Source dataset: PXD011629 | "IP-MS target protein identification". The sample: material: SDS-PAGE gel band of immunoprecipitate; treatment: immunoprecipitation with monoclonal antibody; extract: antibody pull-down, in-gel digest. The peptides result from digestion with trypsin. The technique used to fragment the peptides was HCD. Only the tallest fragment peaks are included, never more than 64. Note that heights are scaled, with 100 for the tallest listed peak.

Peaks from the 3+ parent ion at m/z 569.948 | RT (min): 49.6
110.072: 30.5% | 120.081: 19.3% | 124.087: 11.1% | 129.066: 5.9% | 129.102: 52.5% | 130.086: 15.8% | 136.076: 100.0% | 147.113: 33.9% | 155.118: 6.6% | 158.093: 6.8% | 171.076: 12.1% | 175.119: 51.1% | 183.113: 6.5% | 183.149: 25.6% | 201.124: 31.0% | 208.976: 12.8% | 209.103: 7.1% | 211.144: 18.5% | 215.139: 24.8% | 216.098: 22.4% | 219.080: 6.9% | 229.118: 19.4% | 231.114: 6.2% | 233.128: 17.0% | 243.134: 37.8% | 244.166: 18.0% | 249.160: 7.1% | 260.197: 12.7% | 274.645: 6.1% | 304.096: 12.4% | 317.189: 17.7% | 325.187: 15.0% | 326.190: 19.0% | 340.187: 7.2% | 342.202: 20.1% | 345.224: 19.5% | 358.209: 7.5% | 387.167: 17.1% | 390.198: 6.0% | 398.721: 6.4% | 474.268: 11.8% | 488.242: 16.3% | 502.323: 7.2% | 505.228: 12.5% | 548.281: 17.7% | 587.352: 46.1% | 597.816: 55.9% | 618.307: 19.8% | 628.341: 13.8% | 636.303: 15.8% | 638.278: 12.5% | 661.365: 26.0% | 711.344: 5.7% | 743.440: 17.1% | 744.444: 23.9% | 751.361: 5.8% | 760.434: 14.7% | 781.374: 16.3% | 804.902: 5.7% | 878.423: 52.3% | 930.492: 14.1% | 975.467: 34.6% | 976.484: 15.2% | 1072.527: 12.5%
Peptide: IEVMYPPPYLDNEK
Confidence: very strong, 99%
Not ruled out: -
PTMs: none; Chemical formula: C79H118N16O24S; Monoisotopic mass: 1706.8226 Da; Matched intensity: 38%; Bonds covered: 10 of 13; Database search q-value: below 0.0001
Fragment matches:
110.072: 30.5% (unknown) | 120.081: 19.3% (unknown) | 124.087: 11.1% (unknown) | 129.066: 5.9% (unknown) | 129.102: 52.5% (y1-H2O) | 130.086: 15.8% (y1-NH3) | 136.076: 100.0% (imm Y) | 147.113: 33.9% (y1) | 155.118: 6.6% (unknown) | 158.093: 6.8% (unknown) | 171.076: 12.1% (unknown) | 175.119: 51.1% (unknown) | 183.113: 6.5% (unknown) | 183.149: 25.6% (unknown) | 201.124: 31.0% (unknown) | 208.976: 12.8% (unknown) | 209.103: 7.1% (unknown) | 211.144: 18.5% (unknown) | 215.139: 24.8% (a2) | 216.098: 22.4% (unknown) | 219.080: 6.9% (unknown) | 229.118: 19.4% (unknown) | 231.114: 6.2% (unknown) | 233.128: 17.0% (unknown) | 243.134: 37.8% (b2) | 244.166: 18.0% (unknown) | 249.160: 7.1% (unknown) | 260.197: 12.7% (unknown) | 274.645: 6.1% (unknown) | 304.096: 12.4% (unknown) | 317.189: 17.7% (unknown) | 325.187: 15.0% (unknown) | 326.190: 19.0% (unknown) | 340.187: 7.2% (unknown) | 342.202: 20.1% (b3) | 345.224: 19.5% (unknown) | 358.209: 7.5% (unknown) | 387.167: 17.1% (unknown) | 390.198: 6.0% (y3) | 398.721: 6.4% (unknown) | 474.268: 11.8% (unknown) | 488.242: 16.3% (y8 2+) | 502.323: 7.2% (unknown) | 505.228: 12.5% (y4) | 548.281: 17.7% (unknown) | 587.352: 46.1% (unknown) | 597.816: 55.9% (unknown) | 618.307: 19.8% (y5) | 628.341: 13.8% (unknown) | 636.303: 15.8% (b5) | 638.278: 12.5% (unknown) | 661.365: 26.0% (unknown) | 711.344: 5.7% (unknown) | 743.440: 17.1% (unknown) | 744.444: 23.9% (unknown) | 751.361: 5.8% (unknown) | 760.434: 14.7% (unknown) | 781.374: 16.3% (y6) | 804.902: 5.7% (unknown) | 878.423: 52.3% (y7) | 930.492: 14.1% (unknown) | 975.467: 34.6% (y8) | 976.484: 15.2% (unknown) | 1072.527: 12.5% (y9)